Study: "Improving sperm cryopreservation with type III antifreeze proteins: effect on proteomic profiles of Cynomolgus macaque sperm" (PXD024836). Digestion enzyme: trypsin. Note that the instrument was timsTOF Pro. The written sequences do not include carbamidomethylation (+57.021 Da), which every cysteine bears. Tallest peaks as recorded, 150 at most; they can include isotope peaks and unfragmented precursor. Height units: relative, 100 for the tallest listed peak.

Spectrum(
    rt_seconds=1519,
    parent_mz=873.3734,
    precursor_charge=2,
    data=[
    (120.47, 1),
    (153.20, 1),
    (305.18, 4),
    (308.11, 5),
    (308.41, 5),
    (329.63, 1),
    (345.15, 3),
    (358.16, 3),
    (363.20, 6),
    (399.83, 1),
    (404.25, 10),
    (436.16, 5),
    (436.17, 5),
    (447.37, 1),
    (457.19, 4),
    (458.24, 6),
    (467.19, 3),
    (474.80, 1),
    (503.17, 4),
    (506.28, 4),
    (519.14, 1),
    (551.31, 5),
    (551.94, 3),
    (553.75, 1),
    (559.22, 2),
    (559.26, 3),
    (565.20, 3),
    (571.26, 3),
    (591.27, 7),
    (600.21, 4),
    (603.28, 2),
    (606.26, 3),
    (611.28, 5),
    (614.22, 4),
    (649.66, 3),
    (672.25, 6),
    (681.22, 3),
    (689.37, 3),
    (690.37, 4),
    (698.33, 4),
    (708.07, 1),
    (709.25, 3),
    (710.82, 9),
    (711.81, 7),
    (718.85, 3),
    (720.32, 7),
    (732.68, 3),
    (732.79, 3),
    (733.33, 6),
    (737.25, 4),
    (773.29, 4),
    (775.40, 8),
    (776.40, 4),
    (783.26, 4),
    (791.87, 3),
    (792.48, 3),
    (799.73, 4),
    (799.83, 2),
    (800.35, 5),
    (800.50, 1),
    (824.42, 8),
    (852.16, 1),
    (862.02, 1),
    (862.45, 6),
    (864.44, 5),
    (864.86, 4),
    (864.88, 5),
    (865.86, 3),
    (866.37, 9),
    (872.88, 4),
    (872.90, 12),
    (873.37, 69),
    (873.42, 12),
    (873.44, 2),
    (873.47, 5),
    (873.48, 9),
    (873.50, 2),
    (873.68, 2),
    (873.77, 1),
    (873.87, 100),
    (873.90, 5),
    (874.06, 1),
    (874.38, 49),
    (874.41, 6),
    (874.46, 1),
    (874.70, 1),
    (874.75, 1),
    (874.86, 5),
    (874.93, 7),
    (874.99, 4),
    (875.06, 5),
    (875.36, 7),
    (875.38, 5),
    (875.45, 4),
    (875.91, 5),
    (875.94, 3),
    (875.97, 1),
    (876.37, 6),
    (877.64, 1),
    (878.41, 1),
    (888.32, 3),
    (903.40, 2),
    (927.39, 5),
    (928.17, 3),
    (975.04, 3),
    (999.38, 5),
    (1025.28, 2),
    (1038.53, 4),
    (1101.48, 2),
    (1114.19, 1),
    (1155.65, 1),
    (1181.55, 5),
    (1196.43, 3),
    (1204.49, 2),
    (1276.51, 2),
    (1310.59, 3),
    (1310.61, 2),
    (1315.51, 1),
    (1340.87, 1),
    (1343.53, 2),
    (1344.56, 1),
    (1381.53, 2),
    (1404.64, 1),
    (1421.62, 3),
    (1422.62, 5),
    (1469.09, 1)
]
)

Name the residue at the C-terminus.
That is lysine (K).

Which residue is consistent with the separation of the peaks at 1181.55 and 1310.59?
Observed 129.04, residue mass 129.04, matched to glutamate (E).

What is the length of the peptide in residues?
It has 15 residues.

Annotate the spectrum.
y3 +SAK at 305.18 | y4 +V at 404.25 | y5 +F at 551.31 | y7 +SH at 775.40 | y11 at 1181.55 | y11(2+) at 591.27 | y12 +E at 1310.59 | y14(2+) +CQ at 799.83 | b3 +FCQ at 436.17 | b4 +E at 565.20 | b6 +N(deam)G at 737.25 | y13-17 at 1421.62 | y13-18(2+) at 710.82 | a6 at 709.25 | parent-17(2+) at 864.86 | parent(2+) at 873.37 | y7 iso1 at 776.40

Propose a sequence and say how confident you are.
FCQEN(deam)GFSSHFVSAK, very likely

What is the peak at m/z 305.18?
m/z 305.18, ion y3, the last 3 residues (SAK), charge 1+.